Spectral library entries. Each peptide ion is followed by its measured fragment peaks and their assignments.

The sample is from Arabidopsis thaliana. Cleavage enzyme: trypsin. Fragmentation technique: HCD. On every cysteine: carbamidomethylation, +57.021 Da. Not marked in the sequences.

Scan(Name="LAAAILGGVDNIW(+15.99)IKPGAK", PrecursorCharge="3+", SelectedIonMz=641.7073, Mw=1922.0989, peaks=[(157.1334, 9.4, "a2"), (169.8688, 2.0), (175.0872, 2.3), (178.2018, 3.9), (178.2144, 59.0), (178.2343, 100.0), (178.2504, 6.1), (185.1283, 19.6, "b2"), (199.1807, 4.0), (214.1184, 6.2, "internal AAA"), (226.1184, 2.9, "internal PGA"), (228.1343, 4.5, "internal NI"), (249.9583, 3.3), (256.1656, 18.0, "b3"), (275.1714, 3.9, "y3"), (298.2148, 3.1, "internal AIL"), (299.2086, 9.8, "a4"), (316.1640, 3.1, "internal IW(+15.99)"), (327.2024, 10.9, "b4"), (329.1439, 3.6, "internal VDN"), (372.2246, 29.3, "y4"), (392.1652, 2.9), (500.3211, 10.6, "y5"), (613.4062, 4.7, "y6"), (685.8760, 5.2, "y13^2+"), (742.4215, 4.5, "y14^2+"), (815.4828, 12.4, "y7"), (827.9426, 2.7), (928.5629, 4.3, "y8"), (1157.6195, 7.0, "y10"), (1158.6459, 3.4), (1370.7367, 9.4, "y13"), (1483.8041, 3.4, "y14"), (1700.6550, 2.8), (1748.3618, 2.6)])
Probability correct: 90%

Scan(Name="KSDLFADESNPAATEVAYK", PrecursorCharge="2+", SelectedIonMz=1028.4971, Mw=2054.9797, peaks=[(177.4252, 2.9), (178.1716, 2.7), (178.1915, 3.8), (178.2137, 30.1), (178.2335, 100.0), (178.2614, 2.3), (178.2673, 2.8), (238.8229, 2.7), (240.1344, 4.3, "internal PAA"), (284.1274, 3.3), (302.1392, 3.9), (310.1756, 15.3, "y2"), (316.1518, 3.8, "internal SDL"), (316.2810, 3.2), (323.1715, 4.7), (331.1616, 8.0, "b3"), (381.2128, 11.7, "y3"), (406.2891, 3.0), (416.2500, 6.8, "a4"), (418.0559, 3.4), (444.2435, 4.3, "b4"), (470.2200, 4.6, "internal PAATE"), (480.2787, 8.4, "y4"), (507.8590, 3.2), (511.2251, 3.1), (563.3145, 6.5, "a5"), (569.2906, 5.8, "internal PAATEV"), (591.3125, 8.6, "b5"), (592.3070, 3.9), (602.7820, 5.5, "b11^2+"), (609.3255, 6.0, "y5"), (638.2902, 6.1, "b12^2+"), (662.3519, 5.0, "b6"), (688.3129, 4.9), (710.3674, 10.2, "y6"), (715.3372, 6.6, "b14-H2O^2+"), (777.3768, 12.7, "b7"), (778.3682, 4.3), (781.4059, 8.0, "y7"), (838.9036, 3.9), (906.4197, 5.8, "b8"), (949.4987, 26.2, "y9"), (993.4590, 5.8, "b9"), (1063.5370, 7.5, "y10"), (1089.4840, 7.3, "b10-H2O"), (1107.4916, 27.9, "b10"), (1150.5734, 10.9, "y11"), (1151.5955, 4.8), (1275.5747, 6.2, "b12"), (1279.6106, 8.8, "y12"), (1346.6211, 8.6, "b13"), (1394.6381, 11.4, "y13"), (1465.6681, 17.0, "y14"), (1576.7041, 5.3, "b15"), (1612.7369, 10.3, "y15"), (1735.0383, 3.8)])
Probability correct: 99%